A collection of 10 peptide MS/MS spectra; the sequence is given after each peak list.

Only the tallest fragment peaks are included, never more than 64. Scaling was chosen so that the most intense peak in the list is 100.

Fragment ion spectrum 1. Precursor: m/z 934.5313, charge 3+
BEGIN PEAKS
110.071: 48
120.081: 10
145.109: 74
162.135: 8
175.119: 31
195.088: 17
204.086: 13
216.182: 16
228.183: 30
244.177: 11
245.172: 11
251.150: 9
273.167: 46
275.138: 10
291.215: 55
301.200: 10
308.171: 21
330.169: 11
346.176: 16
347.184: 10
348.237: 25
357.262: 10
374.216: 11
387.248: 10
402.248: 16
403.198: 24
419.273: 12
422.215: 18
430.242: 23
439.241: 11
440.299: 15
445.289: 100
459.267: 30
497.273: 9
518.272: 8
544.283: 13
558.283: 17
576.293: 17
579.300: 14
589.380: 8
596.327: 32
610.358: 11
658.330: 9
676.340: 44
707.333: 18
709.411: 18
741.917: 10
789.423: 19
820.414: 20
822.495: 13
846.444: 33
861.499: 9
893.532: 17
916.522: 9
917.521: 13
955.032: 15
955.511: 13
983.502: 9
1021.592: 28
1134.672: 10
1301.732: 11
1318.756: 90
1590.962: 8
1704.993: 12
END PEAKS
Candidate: (itraq4)-QTTSNLGHLNK(itraq4)PSIQALIHGLNR isolated at M+1 99%
Cleavages seen: 18 of 22 | Species: Mus musculus
What each peak is: 175.119 is y_1, 402.248 is y_3, 459.267 is y_4, 596.327 is y_5, 709.411 is y_6, 822.495 is y_7, 893.532 is y_8, 1021.592 is y_9, 1134.672 is y_10, 1318.756 is y_12, 1590.962 is y_13, 1704.993 is y_14, 273.167 is b_1, 374.216 is b_2, 676.340 is b_5, 789.423 is b_6, 846.444 is b_7, 983.502 is b_8, 741.917 is b_11²⁺, 579.300 is y_5-NH3, 1301.732 is y_12-NH3, 544.283 is b_4-H2O, 658.330 is b_5-H2O, 245.172 is a_1, 955.511 is a_8, 195.088 is int(GH), 251.150 is int(HL), 308.171 is int(LGH), 387.248 is int(NK(itraq4)), 422.215 is int(NLGH), 497.273 is int(PSIQA), 610.358 is int(PSIQAL), 110.071 is immonium H, 145.109 is tag ion

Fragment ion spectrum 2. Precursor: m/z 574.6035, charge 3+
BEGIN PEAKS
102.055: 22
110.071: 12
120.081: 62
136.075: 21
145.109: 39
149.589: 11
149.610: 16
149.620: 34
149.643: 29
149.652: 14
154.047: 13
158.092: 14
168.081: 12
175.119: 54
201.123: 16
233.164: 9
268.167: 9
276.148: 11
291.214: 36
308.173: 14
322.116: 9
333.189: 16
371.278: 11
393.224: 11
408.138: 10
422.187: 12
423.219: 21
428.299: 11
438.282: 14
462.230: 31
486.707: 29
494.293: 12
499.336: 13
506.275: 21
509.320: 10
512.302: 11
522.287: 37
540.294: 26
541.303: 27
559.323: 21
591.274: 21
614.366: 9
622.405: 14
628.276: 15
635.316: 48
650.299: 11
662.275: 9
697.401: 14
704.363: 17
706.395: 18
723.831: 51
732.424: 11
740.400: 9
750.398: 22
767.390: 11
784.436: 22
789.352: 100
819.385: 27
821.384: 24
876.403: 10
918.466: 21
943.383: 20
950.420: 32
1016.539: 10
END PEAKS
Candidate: (itraq4)-MFVLDEADEMLSR, carrying a sodium ion in place of a proton (+21.982 Da) at an undetermined site 90%
What each peak is: 175.119 is y_1, 506.275 is y_4, 635.316 is y_5, 821.384 is y_7, 486.707 is y_8²⁺, 650.299 is y_11²⁺, 723.831 is y_12²⁺, 276.148 is b_1, 423.219 is b_2, 522.287 is b_3, 750.398 is b_5, 158.092 is y_1-NH3, 494.293 is a_3, 102.055 is immonium E, 120.081 is immonium F, 145.109 is tag ion

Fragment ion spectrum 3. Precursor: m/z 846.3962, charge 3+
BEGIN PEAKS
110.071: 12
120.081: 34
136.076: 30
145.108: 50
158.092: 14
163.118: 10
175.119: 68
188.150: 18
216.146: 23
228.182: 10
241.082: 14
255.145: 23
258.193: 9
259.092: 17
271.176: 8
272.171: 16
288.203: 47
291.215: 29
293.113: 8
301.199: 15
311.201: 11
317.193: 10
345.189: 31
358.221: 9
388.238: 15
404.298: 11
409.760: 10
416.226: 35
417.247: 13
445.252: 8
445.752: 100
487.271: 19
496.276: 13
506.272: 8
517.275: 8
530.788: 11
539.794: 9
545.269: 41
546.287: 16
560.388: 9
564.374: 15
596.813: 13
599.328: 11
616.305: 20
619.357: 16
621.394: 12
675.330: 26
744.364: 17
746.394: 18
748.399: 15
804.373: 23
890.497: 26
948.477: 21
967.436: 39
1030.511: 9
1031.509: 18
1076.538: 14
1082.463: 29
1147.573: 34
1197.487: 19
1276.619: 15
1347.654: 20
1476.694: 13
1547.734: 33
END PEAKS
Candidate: (itraq4)-FK(itraq4)GPGDTSNFDDYEEEEIR isolated at M+1 99%
Cleavages seen: 16 of 18 | Species: Mus musculus
What each peak is: 175.119 is y_1, 288.203 is y_2, 417.247 is y_3, 546.287 is y_4, 675.330 is y_5, 804.373 is y_6, 967.436 is y_7, 1082.463 is y_8, 1197.487 is y_9, 564.374 is b_2, 621.394 is b_3, 311.201 is b_3²⁺, 388.238 is b_5²⁺, 890.497 is b_6, 445.752 is b_6²⁺, 496.276 is b_7²⁺, 539.794 is b_8²⁺, 596.813 is b_9²⁺, 158.092 is y_1-NH3, 271.176 is y_2-NH3, 487.271 is b_7-H2O²⁺, 530.788 is b_8-H2O²⁺, 241.082 is int(EE-H2O), 259.092 is int(EE), 293.113 is int(YE), 120.081 is immonium F, 136.076 is immonium Y, 145.108 is tag ion

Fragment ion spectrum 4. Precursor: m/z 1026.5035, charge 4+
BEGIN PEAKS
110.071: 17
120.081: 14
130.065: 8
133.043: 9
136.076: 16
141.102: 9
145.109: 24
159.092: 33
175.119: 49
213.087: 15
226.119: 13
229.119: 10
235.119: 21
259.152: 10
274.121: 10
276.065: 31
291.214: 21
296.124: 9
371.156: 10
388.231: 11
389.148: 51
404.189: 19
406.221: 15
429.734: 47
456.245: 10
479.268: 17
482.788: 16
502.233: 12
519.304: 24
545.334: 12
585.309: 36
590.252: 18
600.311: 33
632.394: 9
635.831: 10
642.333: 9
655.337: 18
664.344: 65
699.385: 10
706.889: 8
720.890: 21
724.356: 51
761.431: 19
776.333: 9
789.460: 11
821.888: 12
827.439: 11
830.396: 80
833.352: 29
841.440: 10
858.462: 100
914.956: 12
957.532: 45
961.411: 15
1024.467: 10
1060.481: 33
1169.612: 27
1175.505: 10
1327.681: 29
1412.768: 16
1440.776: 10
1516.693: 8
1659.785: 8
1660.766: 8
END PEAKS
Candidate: (itraq4)-IMRPTDVPDTGLLC(cam)DLLWSDPDK(itraq4)DVQGWGENDR isolated at M+1 99%
Cleavages seen: 19 of 32 | Species: Mus musculus
What each peak is: 175.119 is y_1, 404.189 is y_3, 590.252 is y_5, 776.333 is y_6, 833.352 is y_7, 961.411 is y_8, 1060.481 is y_9, 1175.505 is y_10, 724.356 is y_11²⁺, 1659.785 is y_13, 830.396 is y_13²⁺, 1024.467 is y_16²⁺, 545.334 is b_3, 858.462 is b_6, 429.734 is b_6²⁺, 957.532 is b_7, 479.268 is b_7²⁺, 1169.612 is b_9, 585.309 is b_9²⁺, 635.831 is b_10²⁺, 1327.681 is b_11, 664.344 is b_11²⁺, 1440.776 is b_12, 720.890 is b_12²⁺, 914.956 is b_15²⁺, 821.888 is y_13-NH3²⁺, 841.440 is b_6-NH3, 655.337 is b_11-H2O²⁺, 1412.768 is a_12, 213.087 is int(PD), 229.119 is int(DL), 274.121 is int(LC(cam)), 276.065 is int(C(cam)D), 371.156 is int(PDTG), 388.231 is int(DK(itraq4)), 389.148 is int(LC(cam)D), 502.233 is int(LLC(cam)D), 600.311 is int(DPDK(itraq4)), 827.439 is int(PDK(itraq4)DVQ), 133.043 is immonium C(cam), 159.092 is immonium W, 145.109 is tag ion

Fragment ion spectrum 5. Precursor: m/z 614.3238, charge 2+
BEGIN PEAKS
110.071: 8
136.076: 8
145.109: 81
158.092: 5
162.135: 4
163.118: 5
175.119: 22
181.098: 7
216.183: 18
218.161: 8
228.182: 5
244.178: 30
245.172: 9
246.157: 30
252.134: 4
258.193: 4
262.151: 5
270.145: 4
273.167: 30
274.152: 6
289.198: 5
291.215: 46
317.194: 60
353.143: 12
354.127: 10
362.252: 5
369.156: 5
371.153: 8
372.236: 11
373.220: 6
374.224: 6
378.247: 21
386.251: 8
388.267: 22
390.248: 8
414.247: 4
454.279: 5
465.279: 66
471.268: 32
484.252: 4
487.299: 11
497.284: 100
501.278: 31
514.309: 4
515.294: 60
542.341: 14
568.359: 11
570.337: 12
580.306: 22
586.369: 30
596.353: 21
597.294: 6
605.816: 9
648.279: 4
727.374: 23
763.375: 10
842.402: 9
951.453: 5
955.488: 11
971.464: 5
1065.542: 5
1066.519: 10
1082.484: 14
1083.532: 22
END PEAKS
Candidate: (itraq4)-QLDFN(deam)SSK(itraq4) 99%
Mass error: -4.6 ppm | Cleavages seen: 7 of 7 | Species: Mus musculus
What each peak is: 291.215 is y_1, 378.247 is y_2, 465.279 is y_3, 580.306 is y_4, 727.374 is y_5, 842.402 is y_6, 955.488 is y_7, 273.167 is b_1, 386.251 is b_2, 501.278 is b_3, 763.375 is b_5, 484.252 is b_3-NH3, 245.172 is a_1, 605.816 is precursor-NH3²⁺, 145.109 is tag ion

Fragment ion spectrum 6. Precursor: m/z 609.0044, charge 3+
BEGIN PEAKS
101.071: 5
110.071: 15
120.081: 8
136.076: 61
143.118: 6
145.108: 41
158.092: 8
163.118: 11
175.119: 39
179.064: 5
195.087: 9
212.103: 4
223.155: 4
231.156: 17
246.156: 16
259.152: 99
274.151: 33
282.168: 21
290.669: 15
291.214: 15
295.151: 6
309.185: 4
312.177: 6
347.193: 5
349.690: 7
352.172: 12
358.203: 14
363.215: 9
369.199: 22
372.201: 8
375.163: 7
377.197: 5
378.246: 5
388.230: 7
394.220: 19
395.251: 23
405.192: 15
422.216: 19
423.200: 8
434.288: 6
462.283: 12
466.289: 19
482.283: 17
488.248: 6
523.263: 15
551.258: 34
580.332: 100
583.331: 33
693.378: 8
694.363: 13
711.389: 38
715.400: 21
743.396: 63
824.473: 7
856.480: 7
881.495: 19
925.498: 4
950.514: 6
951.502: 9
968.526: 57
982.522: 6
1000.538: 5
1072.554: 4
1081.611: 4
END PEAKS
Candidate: (itraq4)-HIANYISGIQTIGHR isolated at M+1 99%
Cleavages seen: 14 of 14 | Species: Mus musculus
What each peak is: 175.119 is y_1, 312.177 is y_2, 369.199 is y_3, 482.283 is y_4, 583.331 is y_5, 711.389 is y_6, 824.473 is y_7, 881.495 is y_8, 968.526 is y_9, 1081.611 is y_10, 282.168 is b_1, 395.251 is b_2, 466.289 is b_3, 580.332 is b_4, 290.669 is b_4²⁺, 743.396 is b_5, 372.201 is b_5²⁺, 856.480 is b_6, 1000.538 is b_8, 158.092 is y_1-NH3, 295.151 is y_2-NH3, 352.172 is y_3-NH3, 693.378 is y_6-H2O, 694.363 is y_6-NH3, 347.193 is y_6-H2O²⁺, 950.514 is y_9-H2O, 951.502 is y_9-NH3, 925.498 is b_7-H2O, 982.522 is b_8-H2O, 715.400 is a_5, 195.087 is int(GH), 101.071 is immonium Q, 110.071 is immonium H, 136.076 is immonium Y, 145.108 is tag ion

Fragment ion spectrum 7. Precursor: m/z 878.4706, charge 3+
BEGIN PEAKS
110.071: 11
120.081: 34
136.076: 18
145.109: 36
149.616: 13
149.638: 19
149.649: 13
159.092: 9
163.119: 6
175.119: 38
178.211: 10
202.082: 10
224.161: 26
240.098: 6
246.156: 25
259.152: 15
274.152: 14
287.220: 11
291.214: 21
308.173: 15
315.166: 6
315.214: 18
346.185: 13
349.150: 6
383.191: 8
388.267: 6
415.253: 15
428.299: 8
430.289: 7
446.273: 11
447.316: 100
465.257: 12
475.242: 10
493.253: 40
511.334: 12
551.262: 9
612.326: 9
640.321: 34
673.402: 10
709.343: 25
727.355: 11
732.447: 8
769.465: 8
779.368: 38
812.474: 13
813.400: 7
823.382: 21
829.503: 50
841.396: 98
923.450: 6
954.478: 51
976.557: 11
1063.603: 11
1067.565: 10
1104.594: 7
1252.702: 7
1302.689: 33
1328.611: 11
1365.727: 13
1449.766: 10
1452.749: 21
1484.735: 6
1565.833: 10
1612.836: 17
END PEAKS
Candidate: (itraq4)-NSFFSNIILSGGSTSFPGLDK(itraq4)R isolated at M+1 99%
Cleavages seen: 16 of 21 | Species: Mus musculus
What each peak is: 175.119 is y_1, 447.316 is y_2, 224.161 is y_2²⁺, 732.447 is y_5, 829.503 is y_6, 415.253 is y_6²⁺, 976.557 is y_7, 1063.603 is y_8, 1365.727 is y_12, 1452.749 is y_13, 1565.833 is y_14, 259.152 is b_1, 346.185 is b_2, 493.253 is b_3, 640.321 is b_4, 727.355 is b_5, 841.396 is b_6, 954.478 is b_7, 1067.565 is b_8, 430.289 is y_2-NH3, 812.474 is y_6-NH3, 475.242 is b_3-H2O, 709.343 is b_5-H2O, 823.382 is b_6-H2O, 465.257 is a_3, 612.326 is a_4, 813.400 is a_6, 202.082 is int(SN), 315.166 is int(SNI), 349.150 is int(FSN), 383.191 is int(PGLD), 120.081 is immonium F, 145.109 is tag ion

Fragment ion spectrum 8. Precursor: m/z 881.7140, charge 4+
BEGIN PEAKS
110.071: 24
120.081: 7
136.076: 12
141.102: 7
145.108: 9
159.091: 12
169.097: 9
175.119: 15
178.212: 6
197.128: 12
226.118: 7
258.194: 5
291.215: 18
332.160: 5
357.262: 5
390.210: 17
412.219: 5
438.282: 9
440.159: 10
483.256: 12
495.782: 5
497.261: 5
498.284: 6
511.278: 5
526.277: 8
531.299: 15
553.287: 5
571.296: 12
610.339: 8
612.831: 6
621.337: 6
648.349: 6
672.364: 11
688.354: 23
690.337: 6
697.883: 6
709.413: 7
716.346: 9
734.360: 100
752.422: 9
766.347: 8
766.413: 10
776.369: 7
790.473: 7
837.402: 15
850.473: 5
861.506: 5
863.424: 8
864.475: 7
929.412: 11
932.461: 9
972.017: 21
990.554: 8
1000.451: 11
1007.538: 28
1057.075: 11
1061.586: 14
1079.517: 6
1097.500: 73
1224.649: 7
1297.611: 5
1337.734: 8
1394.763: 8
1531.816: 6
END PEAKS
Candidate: (itraq4)-MK(itraq4)EIAEAYLGHPVTNAVITVPAYFNDSQR isolated at M+1 99%
Cleavages seen: 20 of 28
What each peak is: 175.119 is y_1, 390.210 is y_3, 766.347 is y_6, 929.412 is y_7, 1000.451 is y_8, 1097.500 is y_9, 1297.611 is y_11, 790.473 is b_4, 861.506 is b_5, 990.554 is b_6, 495.782 is b_6²⁺, 1061.586 is b_7, 531.299 is b_7²⁺, 1224.649 is b_8, 612.831 is b_8²⁺, 1337.734 is b_9, 1394.763 is b_10, 697.883 is b_10²⁺, 1531.816 is b_11, 766.413 is b_11²⁺, 511.278 is b_11³⁺, 864.475 is b_13²⁺, 610.339 is b_14³⁺, 972.017 is b_15²⁺, 648.349 is b_15³⁺, 1007.538 is b_16²⁺, 1057.075 is b_17²⁺, 141.102 is int(PA-CO), 169.097 is int(PA), 197.128 is int(PV), 332.160 is int(PAY), 412.219 is int(PVTN), 483.256 is int(PVTNA), 110.071 is immonium H, 120.081 is immonium F, 136.076 is immonium Y, 145.108 is tag ion

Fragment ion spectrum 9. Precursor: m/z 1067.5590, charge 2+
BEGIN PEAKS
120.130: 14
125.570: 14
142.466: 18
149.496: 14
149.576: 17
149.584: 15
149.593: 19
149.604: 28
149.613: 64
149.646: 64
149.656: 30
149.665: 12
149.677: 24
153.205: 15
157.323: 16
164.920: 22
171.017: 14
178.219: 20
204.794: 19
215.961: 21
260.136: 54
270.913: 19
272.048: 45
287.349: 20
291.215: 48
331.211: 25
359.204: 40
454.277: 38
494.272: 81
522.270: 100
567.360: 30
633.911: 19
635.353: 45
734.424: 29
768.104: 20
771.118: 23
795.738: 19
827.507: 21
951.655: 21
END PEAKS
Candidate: (itraq4)-DVYIVQDLMETDLYK(itraq4) isolated at M+1 99%
Cleavages seen: 8 of 14
What each peak is: 291.215 is y_1, 454.277 is y_2, 567.360 is y_3, 260.136 is b_1, 359.204 is b_2, 522.270 is b_3, 635.353 is b_4, 734.424 is b_5, 331.211 is a_2, 494.272 is a_3

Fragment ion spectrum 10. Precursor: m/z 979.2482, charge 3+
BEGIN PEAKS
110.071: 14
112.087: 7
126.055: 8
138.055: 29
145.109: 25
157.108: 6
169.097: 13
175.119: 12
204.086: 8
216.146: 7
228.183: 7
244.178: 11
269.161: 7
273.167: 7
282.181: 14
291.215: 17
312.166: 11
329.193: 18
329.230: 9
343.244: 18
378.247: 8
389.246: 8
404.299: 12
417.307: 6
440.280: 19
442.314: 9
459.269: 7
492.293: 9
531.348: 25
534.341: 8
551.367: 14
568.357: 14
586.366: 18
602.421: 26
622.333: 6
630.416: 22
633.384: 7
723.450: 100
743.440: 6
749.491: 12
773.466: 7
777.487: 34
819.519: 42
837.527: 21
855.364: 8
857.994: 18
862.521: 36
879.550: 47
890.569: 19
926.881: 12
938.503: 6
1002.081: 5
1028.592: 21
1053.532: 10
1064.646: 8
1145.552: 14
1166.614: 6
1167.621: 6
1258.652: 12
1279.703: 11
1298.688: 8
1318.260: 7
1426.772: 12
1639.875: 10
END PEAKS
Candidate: (itraq4)-K(itraq4)NVFIIGATNRPDIIDPAILRPGR isolated at M+1 90%
Cleavages seen: 9 of 23 | Species: Mus musculus
What each peak is: 175.119 is y_1, 329.193 is y_3, 879.550 is y_8, 440.280 is y_8²⁺, 417.307 is b_1, 531.348 is b_2, 630.416 is b_3, 777.487 is b_4, 389.246 is b_4²⁺, 890.569 is b_5, 857.994 is b_13²⁺, 1028.592 is b_16²⁺, 157.108 is y_1-H2O, 312.166 is y_3-NH3, 862.521 is y_8-NH3, 743.440 is b_11-NH3²⁺, 602.421 is a_3, 749.491 is a_4, 282.181 is int(PAI), 551.367 is int(PAILR), 112.087 is immonium R-NH3, 145.109 is tag ion

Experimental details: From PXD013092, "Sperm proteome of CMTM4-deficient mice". Sample: Mus musculus. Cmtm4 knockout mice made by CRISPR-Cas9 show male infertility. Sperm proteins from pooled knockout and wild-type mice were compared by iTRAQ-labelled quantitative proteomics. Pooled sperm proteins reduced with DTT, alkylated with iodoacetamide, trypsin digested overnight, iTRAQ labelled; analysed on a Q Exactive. Sample details: material: sperm; itraq mix: Cmtm4 knockout and wild type. enzyme=trypsin. Which instrument? Q Exactive.